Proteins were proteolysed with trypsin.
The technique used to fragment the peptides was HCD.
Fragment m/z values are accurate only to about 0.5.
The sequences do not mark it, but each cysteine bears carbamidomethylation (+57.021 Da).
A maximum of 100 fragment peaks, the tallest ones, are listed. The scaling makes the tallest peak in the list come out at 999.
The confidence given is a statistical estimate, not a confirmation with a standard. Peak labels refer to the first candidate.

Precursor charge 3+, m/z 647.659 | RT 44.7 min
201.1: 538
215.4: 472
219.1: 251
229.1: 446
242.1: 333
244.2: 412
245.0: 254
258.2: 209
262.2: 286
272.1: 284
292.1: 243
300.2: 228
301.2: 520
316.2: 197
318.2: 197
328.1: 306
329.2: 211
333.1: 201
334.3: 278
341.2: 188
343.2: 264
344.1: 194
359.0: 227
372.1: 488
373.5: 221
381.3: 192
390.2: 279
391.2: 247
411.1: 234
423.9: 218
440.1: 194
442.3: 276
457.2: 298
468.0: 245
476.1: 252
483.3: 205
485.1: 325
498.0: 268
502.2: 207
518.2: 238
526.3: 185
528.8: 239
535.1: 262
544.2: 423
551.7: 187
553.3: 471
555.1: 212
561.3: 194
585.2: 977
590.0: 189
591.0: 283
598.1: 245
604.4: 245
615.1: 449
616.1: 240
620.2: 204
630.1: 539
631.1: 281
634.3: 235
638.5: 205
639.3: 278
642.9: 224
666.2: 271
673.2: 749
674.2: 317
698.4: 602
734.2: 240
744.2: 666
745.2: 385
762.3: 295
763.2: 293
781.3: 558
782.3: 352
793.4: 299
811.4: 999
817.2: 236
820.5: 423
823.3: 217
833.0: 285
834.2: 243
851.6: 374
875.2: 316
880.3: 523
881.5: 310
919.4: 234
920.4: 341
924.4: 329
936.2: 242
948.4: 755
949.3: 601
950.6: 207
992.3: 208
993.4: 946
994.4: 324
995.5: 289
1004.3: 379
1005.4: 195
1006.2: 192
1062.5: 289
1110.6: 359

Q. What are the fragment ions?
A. 262.2 = y2, 390.2 = y3, 553.3 = y4, 666.2 = y5, 781.3 = y6, 880.3 = y7, 993.4 = y8, 301.2 = b3, 544.2 = b5, 615.1 = b6, 762.3 = b7, 948.4 = b9, 638.5 = b12++, 411.1 = b4-H2O, 598.1 = b6-NH3, 616.1 = b6 M+1, 782.3 = y6 M+1, 994.4 = y8 M+1

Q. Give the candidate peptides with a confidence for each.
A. KGDQDAFADIVDIYKDK (high)